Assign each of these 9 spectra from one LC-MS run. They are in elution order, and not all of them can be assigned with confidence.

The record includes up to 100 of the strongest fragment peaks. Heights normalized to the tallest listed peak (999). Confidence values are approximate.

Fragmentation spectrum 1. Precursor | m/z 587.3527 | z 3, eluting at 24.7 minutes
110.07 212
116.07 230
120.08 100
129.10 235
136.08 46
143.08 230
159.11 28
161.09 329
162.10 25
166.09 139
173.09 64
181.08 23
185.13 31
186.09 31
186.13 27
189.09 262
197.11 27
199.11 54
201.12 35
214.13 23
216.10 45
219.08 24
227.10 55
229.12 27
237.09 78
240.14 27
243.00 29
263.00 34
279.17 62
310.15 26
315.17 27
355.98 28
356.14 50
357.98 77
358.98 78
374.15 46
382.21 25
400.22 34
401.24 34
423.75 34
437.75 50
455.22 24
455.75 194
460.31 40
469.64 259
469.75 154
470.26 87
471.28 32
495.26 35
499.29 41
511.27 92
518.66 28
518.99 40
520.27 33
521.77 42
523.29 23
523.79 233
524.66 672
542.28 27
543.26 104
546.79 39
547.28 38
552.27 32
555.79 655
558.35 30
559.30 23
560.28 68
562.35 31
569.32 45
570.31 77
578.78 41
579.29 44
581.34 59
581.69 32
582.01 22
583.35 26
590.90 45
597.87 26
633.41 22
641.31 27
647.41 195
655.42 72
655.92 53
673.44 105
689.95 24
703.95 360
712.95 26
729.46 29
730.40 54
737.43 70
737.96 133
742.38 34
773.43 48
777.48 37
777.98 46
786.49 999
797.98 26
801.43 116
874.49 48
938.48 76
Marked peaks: y1 +F at 166.09, y2 +L at 279.17, y11(2+) at 673.44, y12(2+) +E at 737.96, y13(2+) +P at 786.49, y13(3+) at 524.66, b2 +ST at 189.09, b14(2+) at 797.98, y13-H2O(2+) at 777.48, y13-NH3(2+) at 777.98, a2 at 161.09, parent-H2O(3+) at 581.34, int. PEE at 356.14, F immonium at 120.08, a2 iso1 at 162.10
Assignment: STPEEVKKRKKAVLF (prob. 90%)

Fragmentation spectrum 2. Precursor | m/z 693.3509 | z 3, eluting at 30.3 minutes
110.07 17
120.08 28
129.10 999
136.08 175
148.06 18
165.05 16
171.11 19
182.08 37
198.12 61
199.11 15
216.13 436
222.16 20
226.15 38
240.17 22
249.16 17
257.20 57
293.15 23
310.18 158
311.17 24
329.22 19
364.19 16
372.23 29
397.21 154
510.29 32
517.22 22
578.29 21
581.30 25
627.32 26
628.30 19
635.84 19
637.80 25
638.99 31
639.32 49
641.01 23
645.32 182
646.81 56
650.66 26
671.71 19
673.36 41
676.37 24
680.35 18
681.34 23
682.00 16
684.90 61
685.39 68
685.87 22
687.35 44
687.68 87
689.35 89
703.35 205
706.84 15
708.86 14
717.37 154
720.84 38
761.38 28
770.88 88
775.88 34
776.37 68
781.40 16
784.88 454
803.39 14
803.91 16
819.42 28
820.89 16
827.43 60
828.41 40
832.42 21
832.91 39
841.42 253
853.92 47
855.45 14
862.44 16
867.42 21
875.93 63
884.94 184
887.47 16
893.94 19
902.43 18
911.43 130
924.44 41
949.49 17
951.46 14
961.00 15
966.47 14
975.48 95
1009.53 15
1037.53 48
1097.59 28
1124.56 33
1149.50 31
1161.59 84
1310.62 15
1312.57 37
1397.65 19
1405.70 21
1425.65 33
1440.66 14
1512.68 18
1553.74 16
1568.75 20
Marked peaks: y1 +Y at 182.08, y2 +K at 310.18, y3 +S at 397.21, y3(2+) at 199.11, y4 +I at 510.29, y5 +Y at 673.36, y12(2+) at 717.37, y14(2+) +GD at 803.39, y15(2+) +T at 853.92, y16(2+) +D at 911.43, y17(2+) +K at 975.48, y17(3+) at 650.66, b2 +KK at 257.20, b2(2+) at 129.10, b3 +D at 372.23, b6 +TGD at 645.32, b12(2+) at 646.81, b13 +I at 1405.70, b13(2+) at 703.35, b14 +Y at 1568.75, b14(2+) at 784.88, b15(2+) +I at 841.42, b16(2+) +S at 884.94, y2-NH3 at 293.15, y16-H2O(2+) at 902.43, y17-H2O(2+) at 966.47, b2-NH3 at 240.17, b6-NH3 at 628.30, b12-H2O(2+) at 637.80, b14-H2O(2+) at 775.88, b14-NH3(2+) at 776.37, b15-H2O(2+) at 832.42, b15-NH3(2+) at 832.91, b16-H2O(2+) at 875.93, parent-H2O(3+) at 687.35, parent-NH3(3+) at 687.68, int. SK-H2O at 198.12, int. SK at 216.13, int. ISK at 329.22, int. SIY at 364.19, Y immonium at 136.08
Assignment: KKDTGDTRESSSIYISKY (prob. 99%)

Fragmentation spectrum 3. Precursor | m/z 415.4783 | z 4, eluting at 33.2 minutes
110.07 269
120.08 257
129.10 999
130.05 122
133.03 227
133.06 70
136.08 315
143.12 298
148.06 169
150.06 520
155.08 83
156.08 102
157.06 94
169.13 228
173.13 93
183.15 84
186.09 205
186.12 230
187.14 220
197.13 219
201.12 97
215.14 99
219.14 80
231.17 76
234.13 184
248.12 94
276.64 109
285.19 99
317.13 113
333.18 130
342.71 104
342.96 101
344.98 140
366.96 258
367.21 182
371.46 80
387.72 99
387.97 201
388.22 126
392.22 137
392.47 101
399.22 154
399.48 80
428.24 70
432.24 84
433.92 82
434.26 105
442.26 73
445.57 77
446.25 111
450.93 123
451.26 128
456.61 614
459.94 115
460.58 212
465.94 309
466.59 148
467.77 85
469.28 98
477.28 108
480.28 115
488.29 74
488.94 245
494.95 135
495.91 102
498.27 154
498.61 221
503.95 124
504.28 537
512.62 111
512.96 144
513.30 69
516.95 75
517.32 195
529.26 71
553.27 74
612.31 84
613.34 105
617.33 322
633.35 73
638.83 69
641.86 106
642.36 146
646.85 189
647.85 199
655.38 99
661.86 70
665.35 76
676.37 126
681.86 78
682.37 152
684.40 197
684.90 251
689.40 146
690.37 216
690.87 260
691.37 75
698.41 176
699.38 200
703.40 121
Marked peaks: y1 +M at 150.06, b4(2+) at 248.12, b5(2+) +G at 276.64, b6 +L at 665.35, b6(2+) at 333.18, b8(2+) +IR at 467.77, b11(2+) +KYG at 641.86, b11(3+) at 428.24, b12(2+) +L at 698.41, b12(3+) at 465.94, b13(3+) +N at 503.95, b11-NH3(2+) at 633.35, b12-H2O(2+) at 689.40, H immonium at 110.07, Y immonium at 136.08, b11(2+) iso1 at 642.36
Assignment: SNRHGLIRKYGLNM (prob. 99%)

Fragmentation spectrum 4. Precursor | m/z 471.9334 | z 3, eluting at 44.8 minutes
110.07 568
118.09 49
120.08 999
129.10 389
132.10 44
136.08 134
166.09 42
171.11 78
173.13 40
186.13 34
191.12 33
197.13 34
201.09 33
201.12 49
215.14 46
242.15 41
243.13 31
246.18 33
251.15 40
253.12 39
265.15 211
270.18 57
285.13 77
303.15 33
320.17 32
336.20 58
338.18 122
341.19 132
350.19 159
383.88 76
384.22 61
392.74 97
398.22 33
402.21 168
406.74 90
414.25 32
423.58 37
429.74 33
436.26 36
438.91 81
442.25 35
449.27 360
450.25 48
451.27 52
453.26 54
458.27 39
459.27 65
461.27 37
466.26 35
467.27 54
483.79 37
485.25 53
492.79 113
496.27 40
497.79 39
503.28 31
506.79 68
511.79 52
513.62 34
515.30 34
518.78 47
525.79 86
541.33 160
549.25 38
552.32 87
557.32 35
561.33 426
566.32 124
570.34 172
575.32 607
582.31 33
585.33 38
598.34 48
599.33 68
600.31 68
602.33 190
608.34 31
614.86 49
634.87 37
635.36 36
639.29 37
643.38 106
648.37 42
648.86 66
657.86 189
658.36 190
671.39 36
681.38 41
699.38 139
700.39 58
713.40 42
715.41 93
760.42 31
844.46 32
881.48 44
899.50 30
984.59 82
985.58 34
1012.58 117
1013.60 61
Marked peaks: y1 +V at 118.09, y2 +F at 265.15, y3 +H at 402.21, y4 +I at 515.30, y5 +S at 602.33, y6 +L at 715.41, y7 +E at 844.46, y11(2+) at 657.86, y11(3+) at 438.91, b5 at 570.34, b6 +E at 699.38, b6(2+) at 350.19, b7(2+) +L at 406.74, b8 +S at 899.50, b8(2+) at 450.25, b9 +I at 1012.58, b9(2+) at 506.79, b10(2+) +H at 575.32, b11(2+) +F at 648.86, b6-H2O(2+) at 341.19, b7-NH3(2+) at 398.22, b8-H2O at 881.48, b9-H2O(2+) at 497.79, b10-H2O(2+) at 566.32, a2 at 129.10, a9 at 984.59, int. LS-CO at 173.13, int. LS at 201.12, int. EL-CO at 215.14, int. EL at 243.13, int. IH at 251.15, int. HF at 285.13, int. SIH-H2O at 320.17, int. SIH at 338.18, int. REK at 414.25, int. LSIH at 451.27, H immonium at 110.07, F immonium at 120.08, y11(2+) iso1 at 658.36
Assignment: VGREKELSIHFV (prob. 99%)

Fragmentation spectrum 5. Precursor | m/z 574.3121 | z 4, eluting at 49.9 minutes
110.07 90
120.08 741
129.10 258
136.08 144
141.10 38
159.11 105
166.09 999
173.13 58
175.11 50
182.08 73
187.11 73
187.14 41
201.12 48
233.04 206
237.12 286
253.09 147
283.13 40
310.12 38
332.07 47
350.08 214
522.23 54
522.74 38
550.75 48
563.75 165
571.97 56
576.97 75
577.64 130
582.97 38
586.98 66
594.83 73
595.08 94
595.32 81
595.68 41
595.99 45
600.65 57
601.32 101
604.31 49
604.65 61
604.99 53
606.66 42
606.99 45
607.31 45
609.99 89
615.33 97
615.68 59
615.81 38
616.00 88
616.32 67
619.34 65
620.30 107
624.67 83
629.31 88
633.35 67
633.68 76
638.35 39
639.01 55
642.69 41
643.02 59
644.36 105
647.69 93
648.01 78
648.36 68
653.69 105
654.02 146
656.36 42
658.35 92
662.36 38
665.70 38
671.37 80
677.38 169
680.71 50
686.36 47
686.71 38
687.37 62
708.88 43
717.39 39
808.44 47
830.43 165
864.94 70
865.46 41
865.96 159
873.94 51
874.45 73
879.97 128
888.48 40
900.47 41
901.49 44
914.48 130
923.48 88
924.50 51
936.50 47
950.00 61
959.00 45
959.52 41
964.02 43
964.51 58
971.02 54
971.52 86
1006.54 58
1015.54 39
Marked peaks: y1 +F at 166.09, y2 +A at 237.12, b12(2+) at 658.35, b13(2+) +T at 708.88, b15(2+) +KD at 830.43, b16(2+) +V at 879.97, b16(3+) at 586.98, b17(2+) +L at 936.50, b17(3+) at 624.67, b18(3+) +S at 653.69, b19(3+) +V at 686.71, b18-H2O(2+) at 971.02, b18-NH3(2+) at 971.52, a2 at 175.11, H immonium at 110.07, F immonium at 120.08, b18(3+) iso1 at 654.02
Assignment: TTGTTTRRFVGHTKDVLSVAF (prob. 90%)

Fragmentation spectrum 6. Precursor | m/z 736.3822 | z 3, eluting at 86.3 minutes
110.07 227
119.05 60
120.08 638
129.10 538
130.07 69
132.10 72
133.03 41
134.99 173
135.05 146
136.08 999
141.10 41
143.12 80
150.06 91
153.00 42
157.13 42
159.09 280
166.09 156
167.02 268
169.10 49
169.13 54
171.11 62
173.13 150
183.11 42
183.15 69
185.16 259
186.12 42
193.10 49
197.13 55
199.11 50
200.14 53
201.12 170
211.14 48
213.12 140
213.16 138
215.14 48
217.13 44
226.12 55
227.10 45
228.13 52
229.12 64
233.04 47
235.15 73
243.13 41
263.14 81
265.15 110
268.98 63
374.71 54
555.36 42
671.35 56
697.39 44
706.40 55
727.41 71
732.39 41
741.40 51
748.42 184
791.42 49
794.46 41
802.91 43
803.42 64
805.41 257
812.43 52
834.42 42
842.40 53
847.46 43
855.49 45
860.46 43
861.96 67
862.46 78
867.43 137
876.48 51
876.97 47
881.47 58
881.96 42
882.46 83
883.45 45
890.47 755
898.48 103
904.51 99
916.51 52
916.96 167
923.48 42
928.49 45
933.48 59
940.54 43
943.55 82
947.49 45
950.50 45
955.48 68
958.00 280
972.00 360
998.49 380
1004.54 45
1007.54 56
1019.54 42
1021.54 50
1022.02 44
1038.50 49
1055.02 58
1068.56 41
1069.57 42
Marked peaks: none made
Assignment: unknown

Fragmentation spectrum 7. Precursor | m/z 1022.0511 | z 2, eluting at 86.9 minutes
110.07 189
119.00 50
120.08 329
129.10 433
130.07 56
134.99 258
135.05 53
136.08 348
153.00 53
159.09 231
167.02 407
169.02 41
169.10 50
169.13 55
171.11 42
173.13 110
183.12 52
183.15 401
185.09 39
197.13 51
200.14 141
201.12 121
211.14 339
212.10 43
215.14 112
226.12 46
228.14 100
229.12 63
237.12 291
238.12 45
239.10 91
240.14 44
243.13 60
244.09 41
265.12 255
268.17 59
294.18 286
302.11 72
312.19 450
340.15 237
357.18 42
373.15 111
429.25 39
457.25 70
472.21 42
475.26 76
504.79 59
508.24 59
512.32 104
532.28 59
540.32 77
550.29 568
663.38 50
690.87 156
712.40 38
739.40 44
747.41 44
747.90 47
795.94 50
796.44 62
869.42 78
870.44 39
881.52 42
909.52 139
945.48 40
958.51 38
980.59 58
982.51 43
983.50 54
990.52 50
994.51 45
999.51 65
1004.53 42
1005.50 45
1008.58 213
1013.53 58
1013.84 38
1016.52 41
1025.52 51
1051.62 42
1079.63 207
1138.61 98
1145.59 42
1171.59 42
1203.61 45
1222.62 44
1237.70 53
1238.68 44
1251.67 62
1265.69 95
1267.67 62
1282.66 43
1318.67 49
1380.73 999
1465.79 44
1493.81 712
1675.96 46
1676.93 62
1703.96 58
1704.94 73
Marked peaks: y2 +YG at 239.10, y3 +T at 340.15, y5 +PI at 550.29, y6 +I at 663.38, b2 +LE at 243.13, b4 +LR at 512.32, b9 at 909.52, b10 +V at 1008.58, b10(2+) at 504.79, b11 +A at 1079.63, b11(2+) at 540.32, b12 +W at 1265.69, b13 +D at 1380.73, b13(2+) at 690.87, b14 +I at 1493.81, b14(2+) at 747.41, b15(2+) +P at 795.94, b16 +I at 1703.96, y5-H2O at 532.28, a2 at 215.14, a9 at 881.52, a10 at 980.59, a16 at 1675.96, parent-NH3(2+) at 1013.53, int. PIT-H2O at 294.18, int. PIT at 312.19, int. AWD at 373.15, int. PITY at 475.26, Y immonium at 136.08, W immonium at 159.09, b15(2+) iso1 at 796.44
Assignment: LELRPGSGVVAWDIPITYG (prob. 99%)

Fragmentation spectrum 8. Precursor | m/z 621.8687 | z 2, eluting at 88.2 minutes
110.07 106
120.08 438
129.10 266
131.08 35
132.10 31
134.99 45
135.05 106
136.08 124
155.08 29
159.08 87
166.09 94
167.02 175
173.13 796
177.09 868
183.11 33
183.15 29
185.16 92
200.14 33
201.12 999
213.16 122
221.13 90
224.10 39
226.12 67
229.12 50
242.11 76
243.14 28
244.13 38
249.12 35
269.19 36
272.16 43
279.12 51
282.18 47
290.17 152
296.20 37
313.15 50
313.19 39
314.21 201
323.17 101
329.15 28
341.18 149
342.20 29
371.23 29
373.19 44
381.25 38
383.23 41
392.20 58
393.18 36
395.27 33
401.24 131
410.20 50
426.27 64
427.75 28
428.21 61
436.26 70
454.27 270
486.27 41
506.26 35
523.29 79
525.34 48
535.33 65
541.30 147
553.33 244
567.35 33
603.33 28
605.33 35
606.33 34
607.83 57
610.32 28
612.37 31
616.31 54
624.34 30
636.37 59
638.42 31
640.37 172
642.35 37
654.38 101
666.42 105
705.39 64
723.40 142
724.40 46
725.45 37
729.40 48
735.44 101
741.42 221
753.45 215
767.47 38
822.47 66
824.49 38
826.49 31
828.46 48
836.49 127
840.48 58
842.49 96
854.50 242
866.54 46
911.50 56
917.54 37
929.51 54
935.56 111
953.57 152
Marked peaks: y2 +SA at 177.09, y3 +L at 290.17, y9 at 842.49, b2 +SL at 201.12, b3 +L at 314.21, b4 +S at 401.24, b7 +PGS at 642.35, b8 +V at 741.42, b9 +L at 854.50, b10 +V at 953.57, y2-H2O at 159.08, y3-H2O at 272.16, y4-H2O at 371.23, y9-H2O at 824.49, b2-H2O at 183.11, b3-H2O at 296.20, b4-H2O at 383.23, b7-H2O at 624.34, b8-H2O at 723.40, b9-H2O at 836.49, b10-H2O at 935.56, a2 at 173.13, int. PG at 155.08, int. VL-CO at 185.16, int. VL at 213.16, int. SPG-H2O at 224.10, int. SPG at 242.11, int. SPGS at 329.15, int. PGSVL at 454.27, int. PGSVLV at 553.33
Assignment: SLLSPGSVLVLSA (prob. 99%)
Probable co-eluting peptide: KDPQFLVTFF/2 at m/z 621.33, with y1 at 166.09, b2 at 244.13, b3 at 341.18, b5 at 616.31, b6 at 729.40, b7 at 828.46, b8 at 929.51

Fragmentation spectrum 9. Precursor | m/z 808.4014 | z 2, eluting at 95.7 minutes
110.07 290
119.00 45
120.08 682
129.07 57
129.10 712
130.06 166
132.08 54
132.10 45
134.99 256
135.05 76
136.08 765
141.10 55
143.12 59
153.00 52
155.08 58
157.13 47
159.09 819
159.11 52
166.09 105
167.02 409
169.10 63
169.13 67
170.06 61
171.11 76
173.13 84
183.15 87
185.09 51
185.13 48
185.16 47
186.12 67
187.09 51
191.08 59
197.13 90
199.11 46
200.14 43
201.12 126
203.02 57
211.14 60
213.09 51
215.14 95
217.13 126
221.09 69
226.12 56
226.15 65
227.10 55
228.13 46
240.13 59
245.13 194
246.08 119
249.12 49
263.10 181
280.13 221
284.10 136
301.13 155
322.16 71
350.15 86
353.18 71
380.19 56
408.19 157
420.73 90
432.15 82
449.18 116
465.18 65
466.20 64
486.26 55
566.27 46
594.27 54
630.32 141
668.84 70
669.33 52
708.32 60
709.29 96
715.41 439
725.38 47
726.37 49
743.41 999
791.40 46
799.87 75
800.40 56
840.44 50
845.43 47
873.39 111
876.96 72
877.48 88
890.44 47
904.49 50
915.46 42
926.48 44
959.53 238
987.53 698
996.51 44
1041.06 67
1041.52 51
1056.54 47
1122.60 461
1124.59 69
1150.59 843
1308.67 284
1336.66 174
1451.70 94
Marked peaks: y1 +F at 166.09, y2 +N at 280.13, y3 +W at 466.20, y6 +PFY at 873.39, b4 at 486.26, b6 +SG at 630.32, b7 +L at 743.41, b8(2+) +P at 420.73, b9 +F at 987.53, b10 +Y at 1150.59, b11 +W at 1336.66, b11(2+) at 668.84, y2-NH3 at 263.10, y3-NH3 at 449.18, a7 at 715.41, a9 at 959.53, a10 at 1122.60, a11 at 1308.67, int. GL-CO at 143.12, int. GL at 171.11, int. LS-CO at 173.13, int. LP-CO at 183.15, int. LS at 201.12, int. LP at 211.14, int. PF-CO at 217.13, int. PF at 245.13, int. WN at 301.13, int. YW-CO at 322.16, int. YW at 350.15, int. PFY at 408.19, int. PFYW at 594.27, F immonium at 120.08, Y immonium at 136.08, W immonium at 159.09
Assignment: RSELSGLPFYWNF (prob. 98%)

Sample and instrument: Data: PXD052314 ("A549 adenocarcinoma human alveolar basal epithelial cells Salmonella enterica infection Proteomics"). Species listed for the study: Escherichia coli and Homo sapiens. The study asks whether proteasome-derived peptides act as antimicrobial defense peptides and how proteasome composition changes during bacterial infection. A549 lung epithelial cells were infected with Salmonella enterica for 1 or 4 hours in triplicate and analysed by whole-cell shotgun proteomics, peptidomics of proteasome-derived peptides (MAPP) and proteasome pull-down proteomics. Sample conditions: strain: A549; material: cells. Data were acquired on peptides that had not been treated with a protease. Note that the data were acquired on Orbitrap Exploris 480 with HCD fragmentation.